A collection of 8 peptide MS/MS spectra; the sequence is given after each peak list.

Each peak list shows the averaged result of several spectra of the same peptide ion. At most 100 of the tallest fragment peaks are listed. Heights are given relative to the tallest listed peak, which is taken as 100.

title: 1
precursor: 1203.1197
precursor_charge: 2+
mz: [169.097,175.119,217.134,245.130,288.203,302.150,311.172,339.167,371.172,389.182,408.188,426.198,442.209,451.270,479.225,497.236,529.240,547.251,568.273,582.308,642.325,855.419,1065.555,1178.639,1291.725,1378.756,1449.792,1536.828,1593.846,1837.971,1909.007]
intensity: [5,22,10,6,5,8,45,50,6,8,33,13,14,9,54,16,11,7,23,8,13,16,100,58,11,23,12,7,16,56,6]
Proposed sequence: Q(pyro)GAVSAAPFGSASILPISWMYIR
Estimated probability: 99%
Monoisotopic mass: 2404.2249 Da
Bonds covered: 16 of 22
Ion assignments:
mz,ion
1065.555,y(8)
1178.639,y(9)
1837.971,y(16)
479.225,b(6)-H2O
339.167,b(4)
311.172,a(4)
408.188,b(5)-H2O
1378.756,y(11)
568.273,b(7)
175.119,y(1)
1593.846,y(14)
855.419,y(6)
497.236,b(6)
426.198,b(5)
1449.792,y(12)
1291.725,y(10)
217.134,int(PF-CO)
451.270,y(3)
302.150,int(PFG)
389.182,int(PFGS)
582.308,y(4)
547.251,int(PFGSAS)
1536.828,y(13)
245.130,int(PF)
1909.007,y(17)
288.203,y(2)
169.097,int(AP)

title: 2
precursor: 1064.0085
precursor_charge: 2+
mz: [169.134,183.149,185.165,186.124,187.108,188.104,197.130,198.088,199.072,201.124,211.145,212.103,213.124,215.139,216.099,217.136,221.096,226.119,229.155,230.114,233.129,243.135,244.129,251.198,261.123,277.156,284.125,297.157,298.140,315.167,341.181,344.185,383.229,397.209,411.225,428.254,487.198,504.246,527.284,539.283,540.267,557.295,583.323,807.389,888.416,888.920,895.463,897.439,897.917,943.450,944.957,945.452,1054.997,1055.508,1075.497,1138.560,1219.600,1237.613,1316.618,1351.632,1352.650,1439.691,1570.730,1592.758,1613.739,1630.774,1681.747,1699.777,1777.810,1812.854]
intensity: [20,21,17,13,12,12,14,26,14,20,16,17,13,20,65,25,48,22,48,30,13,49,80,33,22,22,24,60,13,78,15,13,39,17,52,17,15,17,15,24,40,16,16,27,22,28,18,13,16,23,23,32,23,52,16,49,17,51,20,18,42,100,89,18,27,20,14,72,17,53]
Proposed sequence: QSVLEMSDVNERLEYLMA
Estimated probability: 99%
Monoisotopic mass: 2126.0024 Da
Bonds covered: 11 of 17
Ion assignments:
mz,ion
1439.691,y(12)
1570.730,y(13)
315.167,b(3)
1699.777,y(14)
216.099,b(2)
297.157,b(3)-H2O
1812.854,y(15)
1055.508,precursor-NH3^2+
411.225,b(4)-NH3
1237.613,y(10)
1138.560,y(9)
243.135,int(LE)
221.096,y(2)
1352.650,y(11)
540.267,b(5)-NH3
945.452,b(16)-NH3^2+
888.920,b(15)-NH3^2+
807.389,b(14)-NH3^2+
1613.739,b(14)-NH3
198.088,b(2)-H2O
539.283,b(5)-H2O
1054.997,precursor-H2O^2+
944.957,b(16)-H2O^2+
277.156,int(YL)
888.416,b(15)-H2O^2+
1630.774,b(14)
215.139,int(LE-CO)
895.463,y(7)
428.254,b(4)
897.917,y(15)-H2O^2+
557.295,b(5)
199.072,b(2)-NH3
1681.747,y(14)-H2O
298.140,b(3)-NH3
187.108,int(SV)
188.104,a(2)

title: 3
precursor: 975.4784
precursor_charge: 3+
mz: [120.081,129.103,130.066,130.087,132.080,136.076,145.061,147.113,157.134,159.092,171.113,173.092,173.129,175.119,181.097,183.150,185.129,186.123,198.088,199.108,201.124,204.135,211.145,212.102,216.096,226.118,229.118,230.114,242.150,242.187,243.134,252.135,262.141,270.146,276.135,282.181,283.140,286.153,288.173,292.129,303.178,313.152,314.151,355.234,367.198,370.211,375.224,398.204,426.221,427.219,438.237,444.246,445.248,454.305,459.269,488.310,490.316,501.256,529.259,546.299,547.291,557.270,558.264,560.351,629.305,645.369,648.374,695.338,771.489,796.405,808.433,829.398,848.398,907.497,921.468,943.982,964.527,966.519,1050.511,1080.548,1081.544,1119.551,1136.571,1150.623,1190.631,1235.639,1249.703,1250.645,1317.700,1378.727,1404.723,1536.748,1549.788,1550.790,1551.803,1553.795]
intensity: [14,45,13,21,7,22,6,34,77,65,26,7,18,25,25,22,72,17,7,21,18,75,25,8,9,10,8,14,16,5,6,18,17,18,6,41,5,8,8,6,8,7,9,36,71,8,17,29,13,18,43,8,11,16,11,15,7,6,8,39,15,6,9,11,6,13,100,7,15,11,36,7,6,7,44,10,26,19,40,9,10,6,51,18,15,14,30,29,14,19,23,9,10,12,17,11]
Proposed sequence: QTTIMAQAN(deam)STLGAGGWVGN(deam)GVYVSGVQR
Estimated probability: 90%
Monoisotopic mass: 2923.4134 Da
Bonds covered: 12 of 28
Ion assignments:
mz,ion
159.092,W immonium
1136.571,y(11)
546.299,y(5)
808.433,y(7)
964.527,y(9)
175.119,y(1)
136.076,Y immonium
427.219,b(4)-NH3
242.150,int(LGA)
1235.639,y(12)
230.114,b(2)
645.369,y(6)
459.269,y(4)
445.248,y(8)-H2O^2+
558.264,b(5)-NH3
303.178,y(2)
286.153,y(2)-NH3
212.102,b(2)-H2O
444.246,b(4)
907.497,y(8)
313.152,b(3)-H2O
1119.551,y(11)-NH3
557.270,b(5)-H2O

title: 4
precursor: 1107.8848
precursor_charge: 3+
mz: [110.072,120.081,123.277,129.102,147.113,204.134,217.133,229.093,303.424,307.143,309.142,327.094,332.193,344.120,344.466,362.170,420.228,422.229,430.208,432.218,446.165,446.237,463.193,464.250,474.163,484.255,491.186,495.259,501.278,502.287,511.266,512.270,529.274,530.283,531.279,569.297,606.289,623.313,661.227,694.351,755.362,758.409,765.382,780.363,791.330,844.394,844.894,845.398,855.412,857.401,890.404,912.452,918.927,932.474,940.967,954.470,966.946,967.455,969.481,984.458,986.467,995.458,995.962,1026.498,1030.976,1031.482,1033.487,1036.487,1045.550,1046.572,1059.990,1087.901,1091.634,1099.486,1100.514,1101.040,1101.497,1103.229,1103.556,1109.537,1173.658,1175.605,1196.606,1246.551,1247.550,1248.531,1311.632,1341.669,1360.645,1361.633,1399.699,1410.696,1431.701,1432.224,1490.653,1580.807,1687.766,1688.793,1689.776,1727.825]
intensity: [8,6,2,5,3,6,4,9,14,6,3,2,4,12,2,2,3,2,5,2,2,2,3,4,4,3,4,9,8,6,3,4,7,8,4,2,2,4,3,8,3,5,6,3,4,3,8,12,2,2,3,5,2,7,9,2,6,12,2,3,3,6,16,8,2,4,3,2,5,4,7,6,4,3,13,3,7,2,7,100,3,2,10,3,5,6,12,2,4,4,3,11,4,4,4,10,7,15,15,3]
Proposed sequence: QRATGVATYRNNDFFGLVDGLNFAAQYQGK
Estimated probability: 99%
Monoisotopic mass: 3320.6327 Da
Bonds covered: 14 of 29
Ion assignments:
mz,ion
1109.537,y(20)^2+
1100.514,y(20)-H2O^2+
1311.632,y(12)
344.120,int(NND)
1410.696,y(13)
1196.606,y(11)
1580.807,y(15)
495.259,y(4)
1026.498,y(9)
694.351,y(6)
204.134,y(2)
120.081,F immonium
765.382,y(7)
912.452,y(8)
129.102,y(1)-H2O
491.186,int(NNDF)
623.313,y(5)
332.193,y(3)
147.113,y(1)
432.218,int(GLNF)
606.289,y(5)-NH3
446.237,int(LNFA)
1341.669,b(25)-NH3^2+

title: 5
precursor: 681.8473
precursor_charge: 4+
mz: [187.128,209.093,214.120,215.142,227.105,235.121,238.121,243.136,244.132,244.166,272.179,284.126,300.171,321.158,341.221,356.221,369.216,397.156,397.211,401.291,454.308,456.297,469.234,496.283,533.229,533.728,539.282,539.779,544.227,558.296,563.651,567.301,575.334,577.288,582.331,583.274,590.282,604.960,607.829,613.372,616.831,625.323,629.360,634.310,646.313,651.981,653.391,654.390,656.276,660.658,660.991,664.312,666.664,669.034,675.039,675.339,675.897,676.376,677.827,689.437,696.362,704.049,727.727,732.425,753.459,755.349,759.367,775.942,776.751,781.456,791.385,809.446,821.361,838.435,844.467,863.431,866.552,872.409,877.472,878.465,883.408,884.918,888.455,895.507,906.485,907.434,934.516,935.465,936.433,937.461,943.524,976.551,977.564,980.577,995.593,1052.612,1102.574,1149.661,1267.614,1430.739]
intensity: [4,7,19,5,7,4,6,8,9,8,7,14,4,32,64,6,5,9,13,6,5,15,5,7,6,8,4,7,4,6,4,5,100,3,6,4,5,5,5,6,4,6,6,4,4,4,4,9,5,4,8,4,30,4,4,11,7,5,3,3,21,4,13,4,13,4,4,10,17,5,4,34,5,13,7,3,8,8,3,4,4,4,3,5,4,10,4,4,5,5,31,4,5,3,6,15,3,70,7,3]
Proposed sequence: Q(pyro)PGMFASHPTHSISLPRPTQDIPAR
Estimated probability: 99%
Monoisotopic mass: 2723.3602 Da
Bonds covered: 10 of 24
Ion assignments:
mz,ion
943.524,y(17)^2+
776.751,y(21)^3+
456.297,y(4)
727.727,y(20)^3+
775.942,y(14)^2+
397.156,b(4)
209.093,b(2)
844.467,y(15)^2+
238.121,a(3)
732.425,y(13)^2+
934.516,y(17)-H2O^2+
544.227,b(5)
675.039,y(18)^3+
704.049,y(19)^3+

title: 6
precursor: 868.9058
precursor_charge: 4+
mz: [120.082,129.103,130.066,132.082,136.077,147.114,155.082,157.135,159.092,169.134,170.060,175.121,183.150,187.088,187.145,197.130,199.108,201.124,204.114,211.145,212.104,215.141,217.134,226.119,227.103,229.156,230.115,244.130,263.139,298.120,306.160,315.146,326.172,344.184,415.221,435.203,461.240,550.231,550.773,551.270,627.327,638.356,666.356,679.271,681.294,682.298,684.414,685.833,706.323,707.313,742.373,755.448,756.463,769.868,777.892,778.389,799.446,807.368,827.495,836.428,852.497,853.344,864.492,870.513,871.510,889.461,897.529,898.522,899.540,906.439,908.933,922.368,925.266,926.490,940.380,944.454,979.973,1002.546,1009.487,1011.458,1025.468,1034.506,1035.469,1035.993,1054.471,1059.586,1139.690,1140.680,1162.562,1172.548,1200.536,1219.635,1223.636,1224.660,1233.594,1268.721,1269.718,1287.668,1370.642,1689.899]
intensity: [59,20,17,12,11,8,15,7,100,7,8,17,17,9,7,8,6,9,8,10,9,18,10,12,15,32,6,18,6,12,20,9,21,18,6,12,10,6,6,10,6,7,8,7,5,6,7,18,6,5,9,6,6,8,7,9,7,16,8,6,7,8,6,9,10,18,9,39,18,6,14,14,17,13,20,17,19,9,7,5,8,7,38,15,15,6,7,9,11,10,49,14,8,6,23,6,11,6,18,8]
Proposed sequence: Q(pyro)FVADHGDSLFWQAAFDALHAQQVKEDEMR
Estimated probability: 99%
Monoisotopic mass: 3471.5942 Da
Bonds covered: 20 of 29
Ion assignments:
mz,ion
159.092,W immonium
120.082,F immonium
1200.536,b(11)
1035.469,b(10)-H2O
1233.594,y(10)
940.380,b(9)
306.160,y(2)
979.973,y(17)^2+
685.833,y(11)^2+
1370.642,y(11)
944.454,y(16)^2+
175.121,y(1)
807.368,y(6)
908.933,y(15)^2+
922.368,b(9)-H2O
435.203,y(3)
1162.562,y(9)
1172.548,a(11)
742.373,y(12)^2+
778.389,y(13)^2+ isotope
853.344,b(8)
679.271,y(5)
777.892,y(13)^2+
1034.506,y(8)
550.231,y(4)
906.439,y(7)
681.294,b(6)

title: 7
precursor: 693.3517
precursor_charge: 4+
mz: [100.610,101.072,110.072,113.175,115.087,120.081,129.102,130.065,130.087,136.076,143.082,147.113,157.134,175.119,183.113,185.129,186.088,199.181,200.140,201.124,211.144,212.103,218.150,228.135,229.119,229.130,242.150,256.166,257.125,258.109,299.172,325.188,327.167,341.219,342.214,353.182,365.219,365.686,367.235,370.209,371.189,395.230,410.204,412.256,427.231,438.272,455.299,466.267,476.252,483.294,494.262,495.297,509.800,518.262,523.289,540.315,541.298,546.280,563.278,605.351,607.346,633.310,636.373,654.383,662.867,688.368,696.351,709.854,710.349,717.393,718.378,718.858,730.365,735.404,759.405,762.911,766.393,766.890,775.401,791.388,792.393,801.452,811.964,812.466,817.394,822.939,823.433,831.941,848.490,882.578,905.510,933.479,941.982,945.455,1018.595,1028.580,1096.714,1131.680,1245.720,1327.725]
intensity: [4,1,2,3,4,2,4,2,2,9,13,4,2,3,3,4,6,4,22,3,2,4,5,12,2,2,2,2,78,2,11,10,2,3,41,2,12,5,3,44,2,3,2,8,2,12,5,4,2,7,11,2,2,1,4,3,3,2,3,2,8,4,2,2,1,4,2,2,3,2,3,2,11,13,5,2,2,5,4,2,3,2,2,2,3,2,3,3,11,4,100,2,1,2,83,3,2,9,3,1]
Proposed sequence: QEAHFDWVRPGIILYGASPSGQWR
Estimated probability: 90%
Monoisotopic mass: 2769.3776 Da
Bonds covered: 11 of 23
Ion assignments:
mz,ion
730.365,y(6)
136.076,Y immonium
766.890,b(13)-NH3^2+
365.686,y(6)^2+
633.310,y(5)
775.401,b(13)^2+
710.349,b(12)-NH3^2+
823.433,b(14)-NH3^2+
817.394,y(7)
175.119,y(1)
831.941,b(14)^2+
945.455,y(9)
718.858,b(12)^2+
110.072,H immonium
766.393,b(13)-H2O^2+
120.081,F immonium
258.109,b(2)
933.479,b(16)-NH3^2+
822.939,b(14)-H2O^2+
546.280,y(4)
709.854,b(12)-H2O^2+
101.072,a(1)
941.982,b(16)^2+

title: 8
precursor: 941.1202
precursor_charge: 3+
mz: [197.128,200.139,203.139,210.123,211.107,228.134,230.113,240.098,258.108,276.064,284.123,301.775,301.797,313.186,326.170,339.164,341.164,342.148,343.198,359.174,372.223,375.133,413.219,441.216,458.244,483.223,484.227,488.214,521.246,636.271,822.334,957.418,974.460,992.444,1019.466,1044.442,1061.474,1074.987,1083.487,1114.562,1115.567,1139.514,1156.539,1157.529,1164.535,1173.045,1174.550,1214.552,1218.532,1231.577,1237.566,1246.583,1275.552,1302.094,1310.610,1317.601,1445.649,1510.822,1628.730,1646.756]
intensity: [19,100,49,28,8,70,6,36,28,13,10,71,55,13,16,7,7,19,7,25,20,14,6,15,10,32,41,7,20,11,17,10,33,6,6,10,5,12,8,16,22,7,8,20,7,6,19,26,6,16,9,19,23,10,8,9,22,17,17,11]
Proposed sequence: QVMVYTHDSIGLGEDGPTHQPVEQIA
Estimated probability: 90%
Monoisotopic mass: 2820.3389 Da
Bonds covered: 9 of 25
Ion assignments:
mz,ion
200.139,a(2)
228.134,b(2)
203.139,y(2)
240.098,int(EQ-H2O)
210.123,b(2)-H2O
258.108,int(EQ)
1214.552,b(11)-NH3
359.174,b(3)
1157.529,b(10)-NH3
342.148,b(3)-NH3
197.128,int(PV)
1174.550,b(10)
1628.730,b(15)-NH3
326.170,int(PVE)
1231.577,b(11)
441.216,b(4)-NH3
313.186,y(3)-H2O
1074.987,b(20)-NH3^2+
458.244,b(4)
957.418,b(8)-NH3
1044.442,b(9)-NH3
1237.566,b(23)-NH3^2+
211.107,b(2)-NH3
1156.539,b(10)-H2O
1083.487,b(20)^2+
341.164,b(3)-H2O
1019.466,b(19)^2+
230.113,int(EQ-CO)
1173.045,b(22)-NH3^2+
1061.474,b(9)

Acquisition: The sample analysed here came from Escherichia coli. The fragments were produced by HCD.